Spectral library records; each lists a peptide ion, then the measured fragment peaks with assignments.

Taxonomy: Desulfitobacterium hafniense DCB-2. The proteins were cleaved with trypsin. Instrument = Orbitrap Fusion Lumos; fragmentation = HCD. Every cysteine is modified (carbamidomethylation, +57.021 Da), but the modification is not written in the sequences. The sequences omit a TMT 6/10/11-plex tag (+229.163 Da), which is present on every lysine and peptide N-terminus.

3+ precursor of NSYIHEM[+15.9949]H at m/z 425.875
(110.072 : 61) imm H,
(112.088 : 3),
(115.051 : 5),
(116.072 : 4),
(136.077 : 50) imm Y,
(139.052 : 4),
(156.078 : 33) y1+,
(158.094 : 8),
(159.078 : 3),
(175.121 : 23),
(178.254 : 6),
(215.636 : 4),
(221.105 : 7),
(230.111 : 3),
(230.172 : 17) cleaved tag,
(239.116 : 23) y2-CH4SO+,
(249.101 : 6) internal HE-H2O,
(251.153 : 4) internal IH,
(253.114 : 13),
(260.207 : 3),
(267.111 : 16) internal HE,
(283.664 : 3),
(285.104 : 3) y2-H2O+,
(303.115 : 5) y2+,
(313.210 : 3),
(316.221 : 5) a1+,
(322.691 : 3),
(332.138 : 16),
(344.217 : 22) b1+,
(350.149 : 14),
(352.198 : 16),
(358.702 : 12),
(361.187 : 4),
(368.160 : 8) y3-CH4SO+,
(372.284 : 3),
(380.196 : 4) internal IHE,
(393.741 : 100),
(401.239 : 3),
(403.254 : 24) a2+,
(413.239 : 8) b2-H2O+,
(414.148 : 3) y3-H2O+,
(422.733 : 3) b5++,
(431.249 : 70) b2+,
(432.158 : 3) y3+,
(474.271 : 5),
(483.318 : 10),
(505.220 : 9) y4-CH4SO+,
(557.309 : 3),
(566.319 : 25) a3+,
(569.219 : 4) y4+,
(572.299 : 4),
(576.304 : 5) b3-H2O+,
(584.366 : 6),
(594.314 : 43) b3+,
(605.319 : 4),
(612.361 : 9),
(628.347 : 10),
(629.317 : 3),
(630.374 : 3),
(631.356 : 10),
(679.403 : 5) a4+,
(695.352 : 3),
(696.351 : 3),
(707.398 : 20) b4+
Conf.: firm

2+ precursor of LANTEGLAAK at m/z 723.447
(136.077 : 24),
(153.067 : 6),
(153.103 : 5),
(173.151 : 5),
(175.120 : 11),
(178.254 : 7),
(181.099 : 6),
(186.154 : 6),
(188.161 : 8),
(193.099 : 6),
(230.172 : 100) cleaved tag,
(230.179 : 6),
(245.097 : 13),
(272.137 : 5),
(280.161 : 13),
(315.262 : 20) a1+,
(321.681 : 6),
(343.257 : 25) b1+,
(353.680 : 7),
(360.202 : 7),
(370.232 : 7),
(376.279 : 33) y1+,
(377.209 : 10),
(414.295 : 17) b2+,
(431.277 : 7),
(447.317 : 19) y2+,
(473.333 : 19),
(483.317 : 13),
(490.294 : 8),
(500.344 : 5) a3+,
(513.328 : 10),
(518.354 : 19) y3+,
(528.339 : 17) b3+,
(559.315 : 9),
(577.326 : 12),
(596.365 : 5),
(601.392 : 8) a4+,
(629.387 : 9) b4+,
(646.381 : 13),
(660.364 : 13),
(688.461 : 16) y5+,
(691.369 : 5),
(709.332 : 14),
(714.936 : 6) prec-NH3++,
(730.434 : 6) a5+,
(753.386 : 5),
(758.430 : 13) b5+,
(808.400 : 6),
(815.453 : 24) b6+,
(817.504 : 9) y6+,
(900.541 : 12) y7-H2O+,
(909.448 : 6),
(918.553 : 8) y7+,
(928.537 : 19) b7+,
(978.470 : 15),
(999.574 : 14) b8+,
(1032.596 : 9) y8+,
(1070.611 : 7) b9+,
(1092.556 : 5),
(1103.634 : 13) y9+,
(1287.759 : 13),
(1288.756 : 18),
(1290.763 : 10),
(1291.764 : 11)
Conf.: firm

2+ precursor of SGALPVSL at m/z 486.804
(120.082 : 1),
(132.103 : 14) y1+,
(133.087 : 3),
(136.077 : 1),
(155.083 : 2),
(169.135 : 13) internal PV-CO,
(173.130 : 12),
(177.114 : 1),
(178.252 : 6),
(187.109 : 1) internal VS,
(195.124 : 1),
(197.130 : 5) internal PV,
(201.125 : 3) y2-H2O+,
(219.136 : 22) y2+,
(230.172 : 13) cleaved tag,
(233.131 : 1),
(265.157 : 1),
(266.152 : 3) internal PVS-H2O,
(279.136 : 6),
(284.163 : 4) internal PVS,
(301.210 : 2),
(301.699 : 1),
(317.205 : 3) b1+,
(319.186 : 1),
(336.158 : 1),
(349.247 : 5),
(350.226 : 2),
(358.232 : 1),
(374.227 : 8) b2+,
(376.279 : 2),
(377.242 : 12),
(415.258 : 1) y4+,
(417.270 : 15) a3+,
(445.265 : 64) b3+,
(462.332 : 3),
(490.327 : 17),
(530.355 : 21) a4+,
(558.350 : 100) b4+,
(573.364 : 4),
(602.391 : 2),
(611.412 : 2),
(630.386 : 7),
(637.363 : 5),
(655.403 : 7) b5+,
(666.389 : 1),
(694.384 : 6),
(726.477 : 6) a6+,
(754.471 : 6) b6+,
(823.493 : 1) b7-H2O+
Conf.: firm

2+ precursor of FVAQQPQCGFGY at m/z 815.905
(101.072 : 11) imm Q,
(115.088 : 12),
(116.072 : 7),
(120.082 : 24) imm F,
(133.044 : 8) imm C(cam),
(136.077 : 13) imm Y,
(143.514 : 6),
(146.082 : 6),
(149.150 : 6),
(177.104 : 14) internal GF-CO,
(178.249 : 35),
(178.256 : 36),
(182.083 : 15) y1+,
(195.114 : 7),
(198.126 : 10) internal QP-CO,
(201.649 : 6),
(205.099 : 11) internal GF,
(216.809 : 6),
(218.062 : 16) internal CG,
(224.901 : 7),
(226.121 : 38) internal QP,
(230.116 : 10),
(230.172 : 51) cleaved tag,
(231.100 : 7),
(235.962 : 7),
(239.104 : 15) y2+,
(240.842 : 6),
(242.175 : 7),
(266.303 : 8),
(270.313 : 7),
(274.178 : 9),
(280.170 : 7),
(295.143 : 11),
(299.364 : 8),
(301.210 : 10),
(338.208 : 8),
(349.246 : 14) a1+,
(352.164 : 11),
(358.157 : 8),
(365.131 : 15) internal CGF,
(377.242 : 57) b1+,
(386.153 : 15) internal PQC,
(414.296 : 15),
(422.153 : 9) internal CGFG,
(427.418 : 7),
(443.175 : 16) internal PQCG,
(448.315 : 9) a2+,
(474.337 : 10),
(476.311 : 61) b2+,
(513.364 : 15),
(537.161 : 9),
(547.349 : 75) b3+,
(547.455 : 8),
(562.251 : 9),
(564.375 : 11),
(612.435 : 10),
(647.413 : 22) a4+,
(659.346 : 14),
(675.409 : 76) b4+,
(692.435 : 32),
(732.880 : 9),
(775.473 : 19) a5+,
(803.468 : 100) b5+,
(1488.574 : 8)
Conf.: firm